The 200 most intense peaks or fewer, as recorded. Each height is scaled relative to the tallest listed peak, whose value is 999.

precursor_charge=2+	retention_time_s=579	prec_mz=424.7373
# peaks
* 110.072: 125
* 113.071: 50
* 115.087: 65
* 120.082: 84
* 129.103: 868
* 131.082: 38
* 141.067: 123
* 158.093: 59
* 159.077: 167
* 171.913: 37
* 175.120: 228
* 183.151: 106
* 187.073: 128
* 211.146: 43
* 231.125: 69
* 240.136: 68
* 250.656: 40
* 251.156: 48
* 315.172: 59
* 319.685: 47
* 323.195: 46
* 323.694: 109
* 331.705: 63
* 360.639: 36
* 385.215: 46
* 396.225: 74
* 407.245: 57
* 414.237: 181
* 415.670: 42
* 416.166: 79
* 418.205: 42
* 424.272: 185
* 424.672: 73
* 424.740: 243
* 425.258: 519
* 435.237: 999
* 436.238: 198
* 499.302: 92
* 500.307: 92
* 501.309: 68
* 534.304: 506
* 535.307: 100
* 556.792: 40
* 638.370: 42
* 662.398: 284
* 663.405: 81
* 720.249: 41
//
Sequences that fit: {"GEKVPYR": "99%"}
Chemical formula: C38H61N11O11; Bonds covered: 5 of 6; Neutral mass: 847.460 Da; Residues the ladder does not order: P5-Y6
Peak annotations: 158.093 -> y1-NH3+ | 159.077 -> a2+ | 175.120 -> y1+ | 187.073 -> b2+ | 315.172 -> b3+ | 323.195 -> y5-NH3++ | 331.705 -> y5++ | 396.225 -> y6++ | 414.237 -> b4+ | 418.205 -> y3-NH3+ | 424.740 -> precursor++ | 435.237 -> y3+ | 436.238 -> y3+ isotope | 534.304 -> y4+ | 535.307 -> y4+ isotope | 662.398 -> y5+ | 663.405 -> y5+ isotope

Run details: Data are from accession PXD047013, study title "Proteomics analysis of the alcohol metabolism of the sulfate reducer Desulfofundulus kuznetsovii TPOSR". Sample origin: Desulfofundulus sp. TPOSR. Recorded for this sample: strain: TPOSR (DSM 110707); genome: GCF_011393055.1; material: cells; treatment: lactate (20 mM) as electron donor; time: mid-exponential phase. Proteolysis was carried out with trypsin. Instrument: Orbitrap Exploris 480 (fragmentation by HCD).